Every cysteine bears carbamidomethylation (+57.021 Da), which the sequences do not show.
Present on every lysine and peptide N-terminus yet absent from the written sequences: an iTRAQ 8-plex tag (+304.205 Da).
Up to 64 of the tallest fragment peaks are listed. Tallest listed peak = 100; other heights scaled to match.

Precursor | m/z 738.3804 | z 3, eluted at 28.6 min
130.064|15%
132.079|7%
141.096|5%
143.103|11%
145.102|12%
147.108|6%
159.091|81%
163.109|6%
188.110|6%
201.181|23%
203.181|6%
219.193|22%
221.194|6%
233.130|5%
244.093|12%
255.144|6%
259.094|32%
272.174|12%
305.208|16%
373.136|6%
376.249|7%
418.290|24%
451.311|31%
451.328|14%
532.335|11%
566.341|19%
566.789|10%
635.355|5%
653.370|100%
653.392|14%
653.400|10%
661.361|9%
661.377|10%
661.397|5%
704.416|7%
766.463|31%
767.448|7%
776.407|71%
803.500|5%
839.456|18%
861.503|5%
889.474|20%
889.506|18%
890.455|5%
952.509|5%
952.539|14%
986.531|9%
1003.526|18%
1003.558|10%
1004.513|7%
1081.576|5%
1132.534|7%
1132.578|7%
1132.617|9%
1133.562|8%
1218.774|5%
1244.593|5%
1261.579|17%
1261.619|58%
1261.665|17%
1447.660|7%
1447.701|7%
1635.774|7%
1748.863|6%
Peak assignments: {"y1+ +K": 451.311, "y2+ +D": 566.341, "y3+ +S": 653.370, "y4+ +I": 766.463, "y5+ +W": 952.539, "y6+ +E": 1081.576, "b1+ +L": 418.290, "b2+ +N": 532.335, "b3+ +E": 661.377, "b4+ +D": 776.407, "b5+ +I": 889.506, "b6+ +N": 1003.526, "b7+ +E": 1132.578, "b8+ +E": 1261.619, "b9+ +W": 1447.701, "y3-H2O+": 635.355, "b8-NH3+": 1244.593, "internal-NE": 244.093, "W immonium": 159.091, "tag ion": 305.208}
Candidate sequences: {"LNEDINEEWISDK": "firm"}
Modifications: only the fixed ones | Monoisotopic mass: 2212.1473 Da | Error: -12.6 ppm | Share of listed intensity explained: 55% | Precursor neutral mass: 2212.119 Da | Residues the ladder does not order: none

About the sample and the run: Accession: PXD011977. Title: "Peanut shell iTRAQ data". This sample is of Arachis hypogaea origin. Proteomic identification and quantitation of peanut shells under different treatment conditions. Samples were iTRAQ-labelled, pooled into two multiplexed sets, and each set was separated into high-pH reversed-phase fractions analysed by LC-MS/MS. Sample details: run type: fraction series; material: shell; extract: high-pH reversed-phase peptide fraction; itraq channels: mixed treatment conditions. The digesting enzyme was trypsin. The peptides were measured on TripleTOF 5600.